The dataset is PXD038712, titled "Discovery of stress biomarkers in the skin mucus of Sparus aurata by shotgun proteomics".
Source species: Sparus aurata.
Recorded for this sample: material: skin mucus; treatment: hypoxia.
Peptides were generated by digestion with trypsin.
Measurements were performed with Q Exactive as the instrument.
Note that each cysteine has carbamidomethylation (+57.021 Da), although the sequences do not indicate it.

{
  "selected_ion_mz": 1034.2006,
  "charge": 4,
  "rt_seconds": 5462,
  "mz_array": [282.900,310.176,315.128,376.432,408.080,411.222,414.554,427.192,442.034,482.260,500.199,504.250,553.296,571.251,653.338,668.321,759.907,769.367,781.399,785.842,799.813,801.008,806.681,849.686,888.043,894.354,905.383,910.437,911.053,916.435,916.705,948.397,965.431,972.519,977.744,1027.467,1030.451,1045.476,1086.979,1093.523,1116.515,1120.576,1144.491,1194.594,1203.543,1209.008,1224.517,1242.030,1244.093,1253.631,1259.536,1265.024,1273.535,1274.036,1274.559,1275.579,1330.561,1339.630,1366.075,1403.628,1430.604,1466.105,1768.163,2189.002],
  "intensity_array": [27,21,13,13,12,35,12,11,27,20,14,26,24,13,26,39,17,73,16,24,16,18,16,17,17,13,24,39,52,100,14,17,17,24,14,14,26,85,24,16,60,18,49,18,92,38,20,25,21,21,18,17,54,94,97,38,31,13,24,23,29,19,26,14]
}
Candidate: VM[+15.9949]VAHVQEPLNAENEHDENDEENAEASAEFTDAATYK (99%)
PTMs: oxidation on M2
Chemical formula: C172H257N47O70S
Calculated monoisotopic mass: 4132.7716 Da
Precursor error: +0.4 ppm
Cleavages seen: 23 of 36
Organism: Sparus aurata
Marked peaks: 310.176 y(2); 315.128 NAE internal; 411.222 y(3); 482.260 y(4); 504.250 b(9)++; 553.296 y(5); 653.338 b(6); 668.321 y(6); 769.367 y(7); 781.399 b(7); 785.842 y(15)-H2O++; 910.437 b(8); 911.053 b(24)+++; 916.435 y(8); 965.431 b(17)++; 977.744 b(26)+++; 1027.467 y(9)-H2O; 1045.476 y(9); 1086.979 b(19)++; 1116.515 y(10); 1120.576 b(10); 1144.491 b(20)++; 1203.543 y(11); 1209.008 b(21)++; 1265.024 b(22)-NH3++; 1273.535 b(22)++; 1274.036 b(22)++ isotope; 1330.561 b(23)++; 1366.075 b(24)++; 1403.628 y(13); 1430.604 b(25)++; 1466.105 b(26)++